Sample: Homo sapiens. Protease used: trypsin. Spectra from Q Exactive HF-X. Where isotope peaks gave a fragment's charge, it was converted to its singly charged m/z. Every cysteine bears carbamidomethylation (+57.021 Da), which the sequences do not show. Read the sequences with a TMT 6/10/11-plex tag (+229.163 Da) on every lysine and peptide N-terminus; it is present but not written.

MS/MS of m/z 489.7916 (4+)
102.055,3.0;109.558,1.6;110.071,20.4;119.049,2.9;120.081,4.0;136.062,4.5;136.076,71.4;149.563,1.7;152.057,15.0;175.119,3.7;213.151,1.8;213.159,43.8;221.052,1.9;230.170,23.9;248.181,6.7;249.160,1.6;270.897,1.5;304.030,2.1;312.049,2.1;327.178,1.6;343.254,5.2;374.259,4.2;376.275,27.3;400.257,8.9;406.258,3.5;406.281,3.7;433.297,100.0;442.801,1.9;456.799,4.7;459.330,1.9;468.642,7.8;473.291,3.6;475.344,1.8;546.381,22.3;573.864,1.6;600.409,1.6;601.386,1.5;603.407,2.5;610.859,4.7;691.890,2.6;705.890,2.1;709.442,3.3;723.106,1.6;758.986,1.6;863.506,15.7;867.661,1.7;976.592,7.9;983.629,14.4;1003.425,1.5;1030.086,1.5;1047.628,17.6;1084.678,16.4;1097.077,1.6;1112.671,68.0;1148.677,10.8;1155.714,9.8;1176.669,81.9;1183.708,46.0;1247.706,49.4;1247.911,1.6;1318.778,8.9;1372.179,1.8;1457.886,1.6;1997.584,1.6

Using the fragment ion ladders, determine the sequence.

Neutral mass 1955.137 Da (precursor m/z 489.7916, 4+).

Starting from water plus a proton (19.018), the y series reads from the C-terminus:
y1 376.275: +357.257 = K(+229.16)
y2 433.297: +57.022 = G
y3 546.381: +113.084 = L/I
y4 709.442: +163.061 = Y
Between the last y ion and the whole peptide (MH+): 1246.70 = a gap, not read here

b series read N-terminus first; origin at a proton (1.007):
b? 863.506: +862.499 = a gap, not read here
b? 976.592: +113.086 = L/I
b? 1047.628: +71.036 = A
b? 1176.669: +129.041 = E
b? 1247.706: +71.037 = A

Sequence with mass gaps: <gap 862.499>LAEAYLGK. Mass does not tell L from I, so L stands for either.

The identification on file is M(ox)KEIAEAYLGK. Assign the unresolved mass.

862.499: (tmt)-M(ox)K(tmt)E, 862.499 by calculation
Whole peptide: calculated 1955.137 Da, measured 1955.137.

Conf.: 0.99
Peak annotations:
y1+ 376.275
y2+ 433.297
y3+ 546.381
y4+ 709.442
b3+ 863.506
b4+ 976.592
b5+ 1047.628
b6+ 1176.669
b7+ 1247.706
b8++ 705.890
b5-CH4SO+ 983.629
b6-CH4SO+ 1112.671
b7-CH4SO+ 1183.708
a6+ 1148.677
imm(E) 102.055
imm(Y) 136.076
tag ion 230.170